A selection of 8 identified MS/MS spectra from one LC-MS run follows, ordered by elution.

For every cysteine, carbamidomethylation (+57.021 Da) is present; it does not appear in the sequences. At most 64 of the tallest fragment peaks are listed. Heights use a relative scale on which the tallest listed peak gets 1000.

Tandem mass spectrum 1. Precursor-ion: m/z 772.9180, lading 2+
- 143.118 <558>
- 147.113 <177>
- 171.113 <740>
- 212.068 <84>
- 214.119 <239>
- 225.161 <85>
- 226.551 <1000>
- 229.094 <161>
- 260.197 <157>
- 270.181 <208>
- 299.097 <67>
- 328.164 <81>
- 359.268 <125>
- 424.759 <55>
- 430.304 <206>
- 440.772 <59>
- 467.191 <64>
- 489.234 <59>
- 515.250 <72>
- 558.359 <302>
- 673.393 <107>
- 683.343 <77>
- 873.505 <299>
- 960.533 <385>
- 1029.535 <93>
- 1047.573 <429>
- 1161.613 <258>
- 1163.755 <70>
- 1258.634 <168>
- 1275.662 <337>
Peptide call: AVVNNSSVTDGAAVIK - 0.99
Precursor mass error: +0.6 ppm
Intensity explained: 73%
Cleavages seen: 12 of 15
Residues the ladder does not order: A1-V2, V8-T9, G11-A12
Matched peaks:
- 143.118 <558> a2
- 147.113 <177> y1
- 171.113 <740> b2
- 212.068 <84> n/a
- 214.119 <239> int(VN)
- 225.161 <85> n/a
- 226.551 <1000> n/a
- 229.094 <161> int(NN)
- 260.197 <157> y2
- 270.181 <208> b3
- 299.097 <67> n/a
- 328.164 <81> int(VNN)
- 359.268 <125> y3
- 424.759 <55> n/a
- 430.304 <206> y4
- 440.772 <59> n/a
- 467.191 <64> n/a
- 489.234 <59> n/a
- 515.250 <72> n/a
- 558.359 <302> y6
- 673.393 <107> y7
- 683.343 <77> n/a
- 873.505 <299> y9
- 960.533 <385> y10
- 1029.535 <93> n/a
- 1047.573 <429> y11
- 1161.613 <258> y12
- 1163.755 <70> n/a
- 1258.634 <168> y13-NH3
- 1275.662 <337> y13

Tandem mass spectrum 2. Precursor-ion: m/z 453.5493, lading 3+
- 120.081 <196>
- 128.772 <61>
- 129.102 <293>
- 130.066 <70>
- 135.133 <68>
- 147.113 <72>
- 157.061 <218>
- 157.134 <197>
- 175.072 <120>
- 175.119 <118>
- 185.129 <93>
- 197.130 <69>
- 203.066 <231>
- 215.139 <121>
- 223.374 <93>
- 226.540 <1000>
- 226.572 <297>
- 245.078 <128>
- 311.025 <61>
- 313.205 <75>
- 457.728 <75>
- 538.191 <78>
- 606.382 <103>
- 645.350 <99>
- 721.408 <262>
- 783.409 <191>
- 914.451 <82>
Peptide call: SDELMTEMFKK - 0.90
Precursor mass error: +0.2 ppm
Intensity explained: 28%
Cleavages seen: 4 of 10
Residues the ladder does not order: S1-D2, E3-L4, T6-K10
Matched peaks:
- 120.081 <196> imm F
- 128.772 <61> n/a
- 129.102 <293> y1-H2O
- 130.066 <70> n/a
- 135.133 <68> n/a
- 147.113 <72> y1
- 157.061 <218> n/a
- 157.134 <197> n/a
- 175.072 <120> a2
- 175.119 <118> n/a
- 185.129 <93> n/a
- 197.130 <69> n/a
- 203.066 <231> b2
- 215.139 <121> n/a
- 223.374 <93> n/a
- 226.540 <1000> n/a
- 226.572 <297> n/a
- 245.078 <128> n/a
- 311.025 <61> n/a
- 313.205 <75> n/a
- 457.728 <75> y7^2
- 538.191 <78> n/a
- 606.382 <103> n/a
- 645.350 <99> n/a
- 721.408 <262> n/a
- 783.409 <191> y6
- 914.451 <82> y7

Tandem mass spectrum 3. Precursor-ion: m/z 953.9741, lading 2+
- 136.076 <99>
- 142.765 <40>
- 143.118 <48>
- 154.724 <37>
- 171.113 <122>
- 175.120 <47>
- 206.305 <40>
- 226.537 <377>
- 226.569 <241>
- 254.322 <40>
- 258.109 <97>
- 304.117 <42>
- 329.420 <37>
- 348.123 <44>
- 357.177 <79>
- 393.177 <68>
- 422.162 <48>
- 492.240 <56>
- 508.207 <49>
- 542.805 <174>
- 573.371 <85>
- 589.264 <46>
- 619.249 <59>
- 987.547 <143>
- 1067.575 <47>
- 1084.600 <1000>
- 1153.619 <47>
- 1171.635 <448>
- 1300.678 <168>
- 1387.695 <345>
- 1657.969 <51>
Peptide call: VAADYSESPPTSETLAIR - 0.99
Precursor mass error: +0.9 ppm
Intensity explained: 63%
Cleavages seen: 8 of 17
Residues the ladder does not order: V1-A2, A3-D4, Y5-S6, P10-E13, T14-I17
Matched peaks:
- 136.076 <99> imm Y
- 142.765 <40> n/a
- 143.118 <48> a2
- 154.724 <37> n/a
- 171.113 <122> b2
- 175.120 <47> y1
- 206.305 <40> n/a
- 226.537 <377> n/a
- 226.569 <241> n/a
- 254.322 <40> n/a
- 258.109 <97> int(AAD)
- 304.117 <42> n/a
- 329.420 <37> n/a
- 348.123 <44> n/a
- 357.177 <79> b4
- 393.177 <68> n/a
- 422.162 <48> n/a
- 492.240 <56> n/a
- 508.207 <49> n/a
- 542.805 <174> y10^2
- 573.371 <85> y5
- 589.264 <46> b6-H2O
- 619.249 <59> n/a
- 987.547 <143> y9
- 1067.575 <47> y10-NH3
- 1084.600 <1000> y10
- 1153.619 <47> y11-H2O
- 1171.635 <448> y11
- 1300.678 <168> y12
- 1387.695 <345> n/a
- 1657.969 <51> n/a

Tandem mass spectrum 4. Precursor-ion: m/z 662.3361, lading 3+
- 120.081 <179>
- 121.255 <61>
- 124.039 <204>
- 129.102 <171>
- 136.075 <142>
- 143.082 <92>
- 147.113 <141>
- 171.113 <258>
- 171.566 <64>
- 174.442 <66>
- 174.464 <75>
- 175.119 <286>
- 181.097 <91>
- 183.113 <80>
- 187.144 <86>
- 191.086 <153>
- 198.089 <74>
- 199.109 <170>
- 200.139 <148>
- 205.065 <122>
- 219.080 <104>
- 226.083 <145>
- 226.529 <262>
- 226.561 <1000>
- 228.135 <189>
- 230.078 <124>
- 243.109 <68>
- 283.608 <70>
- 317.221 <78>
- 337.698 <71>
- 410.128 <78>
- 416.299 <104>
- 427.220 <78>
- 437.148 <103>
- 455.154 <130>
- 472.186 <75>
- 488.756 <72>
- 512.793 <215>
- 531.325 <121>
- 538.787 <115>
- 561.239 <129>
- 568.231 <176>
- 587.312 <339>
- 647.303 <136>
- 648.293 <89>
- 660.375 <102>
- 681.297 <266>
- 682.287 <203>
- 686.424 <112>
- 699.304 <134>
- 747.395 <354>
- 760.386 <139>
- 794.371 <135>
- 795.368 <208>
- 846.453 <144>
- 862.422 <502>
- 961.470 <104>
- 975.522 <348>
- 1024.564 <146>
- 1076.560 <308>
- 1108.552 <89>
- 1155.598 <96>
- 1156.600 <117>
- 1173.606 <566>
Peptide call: QNDNLNLPTLDSEDIKR - 0.99
Precursor mass error: +0.2 ppm
Intensity explained: 55%
Cleavages seen: 12 of 16
Residues the ladder does not order: Q1-N2, D3-N4, L5-N6, I15-K16
Matched peaks:
- 120.081 <179> n/a
- 121.255 <61> n/a
- 124.039 <204> n/a
- 129.102 <171> n/a
- 136.075 <142> n/a
- 143.082 <92> n/a
- 147.113 <141> n/a
- 171.113 <258> int(PT-CO)
- 171.566 <64> n/a
- 174.442 <66> n/a
- 174.464 <75> n/a
- 175.119 <286> y1
- 181.097 <91> int(PT-H2O)
- 183.113 <80> n/a
- 187.144 <86> n/a
- 191.086 <153> n/a
- 198.089 <74> n/a
- 199.109 <170> int(PT)
- 200.139 <148> y3-NH3^2
- 205.065 <122> n/a
- 219.080 <104> n/a
- 226.083 <145> b2-NH3
- 226.529 <262> n/a
- 226.561 <1000> n/a
- 228.135 <189> int(NL)
- 230.078 <124> int(ND)
- 243.109 <68> b2
- 283.608 <70> n/a
- 317.221 <78> n/a
- 337.698 <71> n/a
- 410.128 <78> n/a
- 416.299 <104> y3
- 427.220 <78> int(PTLD)
- 437.148 <103> n/a
- 455.154 <130> b4-NH3
- 472.186 <75> b4
- 488.756 <72> n/a
- 512.793 <215> n/a
- 531.325 <121> y4
- 538.787 <115> y9^2
- 561.239 <129> n/a
- 568.231 <176> b5-NH3
- 587.312 <339> y10^2
- 647.303 <136> n/a
- 648.293 <89> n/a
- 660.375 <102> y5
- 681.297 <266> b6-H2O
- 682.287 <203> b6-NH3
- 686.424 <112> n/a
- 699.304 <134> b6
- 747.395 <354> y6
- 760.386 <139> n/a
- 794.371 <135> b7-H2O
- 795.368 <208> b7-NH3
- 846.453 <144> n/a
- 862.422 <502> y7
- 961.470 <104> n/a
- 975.522 <348> y8
- 1024.564 <146> n/a
- 1076.560 <308> y9
- 1108.552 <89> n/a
- 1155.598 <96> y10-H2O
- 1156.600 <117> y10-NH3
- 1173.606 <566> y10

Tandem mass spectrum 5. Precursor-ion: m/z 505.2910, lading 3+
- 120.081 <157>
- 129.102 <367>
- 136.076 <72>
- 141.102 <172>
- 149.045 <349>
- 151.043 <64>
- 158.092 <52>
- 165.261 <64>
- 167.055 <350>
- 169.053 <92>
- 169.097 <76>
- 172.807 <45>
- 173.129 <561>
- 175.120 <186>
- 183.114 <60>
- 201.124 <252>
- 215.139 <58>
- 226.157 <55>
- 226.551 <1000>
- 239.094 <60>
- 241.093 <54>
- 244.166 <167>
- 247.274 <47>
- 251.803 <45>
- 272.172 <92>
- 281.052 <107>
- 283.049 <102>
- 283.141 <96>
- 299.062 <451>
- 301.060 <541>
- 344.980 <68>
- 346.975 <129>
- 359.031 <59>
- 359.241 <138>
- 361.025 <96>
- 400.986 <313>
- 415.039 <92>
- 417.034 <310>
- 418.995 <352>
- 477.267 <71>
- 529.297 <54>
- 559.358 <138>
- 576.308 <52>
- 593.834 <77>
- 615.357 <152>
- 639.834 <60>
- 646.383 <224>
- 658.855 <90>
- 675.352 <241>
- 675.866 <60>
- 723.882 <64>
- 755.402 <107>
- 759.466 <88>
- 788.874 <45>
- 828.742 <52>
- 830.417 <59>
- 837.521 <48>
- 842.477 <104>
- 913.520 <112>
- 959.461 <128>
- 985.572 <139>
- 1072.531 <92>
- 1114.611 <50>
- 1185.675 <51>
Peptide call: LSAKEPELSSLLAR - 0.99
Precursor mass error: +0.0 ppm
Intensity explained: 23%
Cleavages seen: 8 of 13
Residues the ladder does not order: L1-S2, A3-K4, P6-E7, S10-L11, L12-A13
Matched peaks:
- 120.081 <157> n/a
- 129.102 <367> n/a
- 136.076 <72> n/a
- 141.102 <172> n/a
- 149.045 <349> n/a
- 151.043 <64> n/a
- 158.092 <52> y1-NH3
- 165.261 <64> n/a
- 167.055 <350> n/a
- 169.053 <92> n/a
- 169.097 <76> n/a
- 172.807 <45> n/a
- 173.129 <561> a2
- 175.120 <186> y1
- 183.114 <60> b2-H2O
- 201.124 <252> b2
- 215.139 <58> n/a
- 226.157 <55> n/a
- 226.551 <1000> n/a
- 239.094 <60> n/a
- 241.093 <54> n/a
- 244.166 <167> a3
- 247.274 <47> n/a
- 251.803 <45> n/a
- 272.172 <92> n/a
- 281.052 <107> n/a
- 283.049 <102> n/a
- 283.141 <96> n/a
- 299.062 <451> n/a
- 301.060 <541> n/a
- 344.980 <68> n/a
- 346.975 <129> n/a
- 359.031 <59> n/a
- 359.241 <138> y3
- 361.025 <96> n/a
- 400.986 <313> n/a
- 415.039 <92> n/a
- 417.034 <310> n/a
- 418.995 <352> n/a
- 477.267 <71> n/a
- 529.297 <54> b5
- 559.358 <138> y5
- 576.308 <52> n/a
- 593.834 <77> n/a
- 615.357 <152> n/a
- 639.834 <60> n/a
- 646.383 <224> y6
- 658.855 <90> n/a
- 675.352 <241> n/a
- 675.866 <60> n/a
- 723.882 <64> n/a
- 755.402 <107> b7
- 759.466 <88> y7
- 788.874 <45> n/a
- 828.742 <52> n/a
- 830.417 <59> n/a
- 837.521 <48> n/a
- 842.477 <104> n/a
- 913.520 <112> n/a
- 959.461 <128> n/a
- 985.572 <139> y9
- 1072.531 <92> n/a
- 1114.611 <50> y10
- 1185.675 <51> n/a

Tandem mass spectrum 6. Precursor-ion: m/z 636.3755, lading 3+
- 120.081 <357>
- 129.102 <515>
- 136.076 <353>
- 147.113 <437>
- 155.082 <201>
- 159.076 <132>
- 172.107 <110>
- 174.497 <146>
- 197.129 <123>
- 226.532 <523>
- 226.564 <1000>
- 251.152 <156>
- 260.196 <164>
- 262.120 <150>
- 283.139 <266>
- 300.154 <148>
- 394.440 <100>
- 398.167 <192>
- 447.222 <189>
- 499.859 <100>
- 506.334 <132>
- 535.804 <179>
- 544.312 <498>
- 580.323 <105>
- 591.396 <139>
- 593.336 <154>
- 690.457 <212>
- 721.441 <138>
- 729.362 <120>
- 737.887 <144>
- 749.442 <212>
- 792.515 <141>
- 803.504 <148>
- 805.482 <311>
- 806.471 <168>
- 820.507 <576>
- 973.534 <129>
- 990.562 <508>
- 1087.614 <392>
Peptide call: VKIHISAAPGQDALFVIK - 0.90
Precursor mass error: +0.3 ppm
Intensity explained: 58%
Cleavages seen: 8 of 17
Residues the ladder does not order: V1-I5, S6-A8, G10-Q11, A13-L14, F15-V16
Matched peaks:
- 120.081 <357> imm F
- 129.102 <515> y1-H2O
- 136.076 <353> n/a
- 147.113 <437> y1
- 155.082 <201> int(PG)
- 159.076 <132> int(SA)
- 172.107 <110> n/a
- 174.497 <146> n/a
- 197.129 <123> n/a
- 226.532 <523> n/a
- 226.564 <1000> n/a
- 251.152 <156> int(IH)
- 260.196 <164> y2
- 262.120 <150> n/a
- 283.139 <266> int(PGQ)
- 300.154 <148> int(DAL)
- 394.440 <100> n/a
- 398.167 <192> int(PGQD)
- 447.222 <189> int(DALF)
- 499.859 <100> n/a
- 506.334 <132> y4
- 535.804 <179> n/a
- 544.312 <498> y10^2
- 580.323 <105> n/a
- 591.396 <139> b5
- 593.336 <154> n/a
- 690.457 <212> y6
- 721.441 <138> n/a
- 729.362 <120> n/a
- 737.887 <144> n/a
- 749.442 <212> n/a
- 792.515 <141> n/a
- 803.504 <148> n/a
- 805.482 <311> y7
- 806.471 <168> n/a
- 820.507 <576> b8
- 973.534 <129> y9-NH3
- 990.562 <508> y9
- 1087.614 <392> y10

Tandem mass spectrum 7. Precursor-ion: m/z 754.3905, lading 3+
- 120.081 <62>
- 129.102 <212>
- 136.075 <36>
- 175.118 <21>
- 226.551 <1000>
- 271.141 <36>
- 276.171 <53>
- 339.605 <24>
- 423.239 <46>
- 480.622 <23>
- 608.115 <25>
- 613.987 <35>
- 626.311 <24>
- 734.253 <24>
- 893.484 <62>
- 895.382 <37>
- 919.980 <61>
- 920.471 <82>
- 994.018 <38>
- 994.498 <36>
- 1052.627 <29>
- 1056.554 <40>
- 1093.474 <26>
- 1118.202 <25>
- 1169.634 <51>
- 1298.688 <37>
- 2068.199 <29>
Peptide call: FKFPENSLELYAEKVQYR - 0.90
Precursor mass error: -1.4 ppm
Intensity explained: 22%
Cleavages seen: 7 of 17
Residues the ladder does not order: F1-K2, P4-L8, A12-Y17
Matched peaks:
- 120.081 <62> imm F
- 129.102 <212> n/a
- 136.075 <36> imm Y
- 175.118 <21> y1
- 226.551 <1000> n/a
- 271.141 <36> n/a
- 276.171 <53> b2
- 339.605 <24> n/a
- 423.239 <46> b3
- 480.622 <23> n/a
- 608.115 <25> n/a
- 613.987 <35> n/a
- 626.311 <24> n/a
- 734.253 <24> n/a
- 893.484 <62> y7
- 895.382 <37> n/a
- 919.980 <61> y15^2
- 920.471 <82> n/a
- 994.018 <38> n/a
- 994.498 <36> n/a
- 1052.627 <29> n/a
- 1056.554 <40> y8
- 1093.474 <26> n/a
- 1118.202 <25> n/a
- 1169.634 <51> y9
- 1298.688 <37> y10
- 2068.199 <29> n/a

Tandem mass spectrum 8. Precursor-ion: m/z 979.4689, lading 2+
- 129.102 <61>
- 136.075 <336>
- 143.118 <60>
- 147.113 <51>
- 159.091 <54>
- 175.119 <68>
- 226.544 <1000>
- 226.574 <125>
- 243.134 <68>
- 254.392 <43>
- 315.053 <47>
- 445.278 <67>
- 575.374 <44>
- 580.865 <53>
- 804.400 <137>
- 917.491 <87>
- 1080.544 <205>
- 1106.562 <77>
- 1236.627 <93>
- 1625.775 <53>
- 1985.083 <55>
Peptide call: AVYGTDDGVYISNLWER - 0.90
Precursor mass error: +0.8 ppm
Intensity explained: 37%
Cleavages seen: 5 of 16
Residues the ladder does not order: A1-D7, G8-V9, S12-E16
Matched peaks:
- 129.102 <61> n/a
- 136.075 <336> imm Y
- 143.118 <60> a2
- 147.113 <51> n/a
- 159.091 <54> imm W
- 175.119 <68> y1
- 226.544 <1000> n/a
- 226.574 <125> n/a
- 243.134 <68> n/a
- 254.392 <43> n/a
- 315.053 <47> n/a
- 445.278 <67> n/a
- 575.374 <44> n/a
- 580.865 <53> n/a
- 804.400 <137> y6
- 917.491 <87> y7
- 1080.544 <205> y8
- 1106.562 <77> n/a
- 1236.627 <93> y10
- 1625.775 <53> n/a
- 1985.083 <55> n/a

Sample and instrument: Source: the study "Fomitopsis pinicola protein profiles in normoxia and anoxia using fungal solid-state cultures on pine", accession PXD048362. The sample was obtained from Fomitopsis pinicola. Proteins run briefly into SDS-PAGE, excised as a single band, trypsin digested; peptides analysed by LC-MS/MS on an Orbitrap (Q-Exactive HF / Exploris 480). The protease here was trypsin. Note that the instrument was Orbitrap Exploris 480.